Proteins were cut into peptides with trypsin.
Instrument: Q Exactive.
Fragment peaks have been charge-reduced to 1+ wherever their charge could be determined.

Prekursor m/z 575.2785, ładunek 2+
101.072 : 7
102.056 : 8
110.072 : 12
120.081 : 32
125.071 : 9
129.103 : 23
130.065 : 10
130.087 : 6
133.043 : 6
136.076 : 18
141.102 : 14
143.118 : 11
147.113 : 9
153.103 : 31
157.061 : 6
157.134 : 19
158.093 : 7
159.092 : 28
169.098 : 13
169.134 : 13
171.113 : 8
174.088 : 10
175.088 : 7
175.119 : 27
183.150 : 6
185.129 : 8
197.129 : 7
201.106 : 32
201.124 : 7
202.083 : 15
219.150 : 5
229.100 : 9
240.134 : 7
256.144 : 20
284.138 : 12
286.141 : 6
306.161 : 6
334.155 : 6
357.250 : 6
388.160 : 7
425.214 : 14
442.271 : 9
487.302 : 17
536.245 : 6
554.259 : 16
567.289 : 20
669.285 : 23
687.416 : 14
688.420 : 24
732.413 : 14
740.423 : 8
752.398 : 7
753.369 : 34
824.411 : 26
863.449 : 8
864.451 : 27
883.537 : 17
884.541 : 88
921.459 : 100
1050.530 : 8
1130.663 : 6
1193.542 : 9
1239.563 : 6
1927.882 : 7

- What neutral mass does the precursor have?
  By the relation M = (m/z − 1.00728) × 2, M is 1148.542 Da.

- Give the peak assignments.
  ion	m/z
imm F	120.081
y1-NH3	158.093
imm W	159.092
y1	175.119
a2	201.106
b2	229.100
y5	567.289
y6	753.369
y7	824.411
y8	921.459

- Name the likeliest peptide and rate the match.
  PMPAWSTFGR (confidence 0.99)

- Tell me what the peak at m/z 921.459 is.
  m/z 921.459 represents y8, namely the last 8 residues (PAWSTFGR), charge 1+.

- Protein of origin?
  Translation initiation factor, putative (Tb05.26K5.1010, Q57ZT3), residues 197 to 206.

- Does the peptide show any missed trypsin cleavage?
  No.

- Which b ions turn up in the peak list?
  b2.